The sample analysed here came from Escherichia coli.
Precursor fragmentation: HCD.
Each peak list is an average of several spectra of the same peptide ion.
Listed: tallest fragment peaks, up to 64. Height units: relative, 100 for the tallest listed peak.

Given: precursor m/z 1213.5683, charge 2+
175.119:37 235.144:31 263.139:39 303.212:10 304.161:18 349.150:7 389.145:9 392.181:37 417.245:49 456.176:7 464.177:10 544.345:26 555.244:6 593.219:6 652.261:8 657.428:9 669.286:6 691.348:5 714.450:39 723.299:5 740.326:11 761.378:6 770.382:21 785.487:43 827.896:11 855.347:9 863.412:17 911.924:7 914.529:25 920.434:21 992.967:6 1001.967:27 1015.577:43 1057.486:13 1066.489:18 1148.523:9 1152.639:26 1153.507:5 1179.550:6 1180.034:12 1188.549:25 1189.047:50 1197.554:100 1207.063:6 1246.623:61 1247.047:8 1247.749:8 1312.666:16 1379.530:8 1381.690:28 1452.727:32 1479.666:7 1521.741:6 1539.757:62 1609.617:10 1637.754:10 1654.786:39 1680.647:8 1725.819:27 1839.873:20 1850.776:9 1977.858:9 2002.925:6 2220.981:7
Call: VYEYNADSAS[+14.0157]C[+57.0215]HTEAGLI[+14.0157]LER
Confidence in the match: secure, 99%
PTMs: methylation on S10, carbamidomethylation on C11 and methylation on I18
Chemical formula: C104H160N28O37S
Calculated mass: 2425.1220 Da
Cleavages seen: 17 of 20
From protein: Bifunctional glutathionylspermidine synthetase/amidase (gss, P0AES0)
Location: 328-348
Organism: Escherichia coli
Explained peaks:
- y1, 175.119
- a2, 235.144
- b2, 263.139
- y2, 304.161
- YNA internal, 349.150
- b3, 392.181
- y3, 417.245
- YEY internal, 456.176
- YNAD internal, 464.177
- y4, 544.345
- b4, 555.244
- b5-NH3, 652.261
- y5, 657.428
- b5, 669.286
- y6, 714.450
- b6-NH3, 723.299
- b6, 740.326
- y7, 785.487
- b7, 855.347
- y8, 914.529
- y9, 1015.577
- y10, 1152.639
- y11, 1312.666